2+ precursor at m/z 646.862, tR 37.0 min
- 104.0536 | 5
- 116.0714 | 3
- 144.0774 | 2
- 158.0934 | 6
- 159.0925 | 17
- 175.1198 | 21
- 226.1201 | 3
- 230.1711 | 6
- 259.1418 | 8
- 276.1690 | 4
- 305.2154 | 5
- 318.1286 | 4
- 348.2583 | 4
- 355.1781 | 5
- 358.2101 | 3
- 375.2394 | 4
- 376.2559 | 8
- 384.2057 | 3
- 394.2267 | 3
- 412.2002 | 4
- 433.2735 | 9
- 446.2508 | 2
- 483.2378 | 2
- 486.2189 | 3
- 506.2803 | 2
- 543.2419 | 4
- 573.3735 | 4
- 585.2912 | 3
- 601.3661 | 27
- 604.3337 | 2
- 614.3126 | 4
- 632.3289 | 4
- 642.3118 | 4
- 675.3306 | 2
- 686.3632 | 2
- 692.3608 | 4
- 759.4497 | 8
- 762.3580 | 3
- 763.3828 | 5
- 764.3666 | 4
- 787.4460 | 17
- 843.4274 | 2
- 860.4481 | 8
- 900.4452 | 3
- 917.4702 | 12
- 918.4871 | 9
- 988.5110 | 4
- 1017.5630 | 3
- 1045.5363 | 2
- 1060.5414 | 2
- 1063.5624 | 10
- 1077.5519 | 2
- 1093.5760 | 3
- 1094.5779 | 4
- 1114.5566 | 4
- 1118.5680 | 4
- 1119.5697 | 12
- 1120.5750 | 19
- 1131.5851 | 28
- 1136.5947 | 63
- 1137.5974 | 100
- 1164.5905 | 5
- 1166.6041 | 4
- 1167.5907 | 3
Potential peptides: {"(tmtpro)-AGPAWMVTR": "very high, 99%"}
Molecular formula: C52[13C]7H94N14[15N]2O14S | Theoretical neutral mass: 1291.7032 Da | Explained intensity: 40% | Cleavages seen: 8 of 8 | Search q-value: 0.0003 | Protein match: Microtubule-associated protein 6 (Map6, Q7TSJ2) | Organism: Mus musculus
Labelled peaks: imm(M) (104.0536), y1-NH3 (158.0934), imm(W) (159.0925), y1 (175.1198), int GPA (226.1201), y2-NH3 (259.1418), y2 (276.1690), tag ion (305.2154), a1 (348.2583), int PAW (355.1781), y3-NH3 (358.2101), y3 (375.2394), b1 (376.2559), int GPAW (412.2002), b2 (433.2735), int PAWM (486.2189), y4 (506.2803), a4 (573.3735), int PAWMV (585.2912), b4 (601.3661), y5-NH3 (675.3306), y5 (692.3608), a5 (759.4497), y6 (763.3828), b5 (787.4460), y7-NH3 (843.4274), y7 (860.4481), y8-NH3 (900.4452), y8 (917.4702), b6 (918.4871), b7 (1017.5630)

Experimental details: The sample was prepared from Mus musculus. Recorded for this sample: material: medial prefrontal cortex. Enzymatic digestion was performed using trypsin. Acquisition instrument: Orbitrap Fusion Lumos.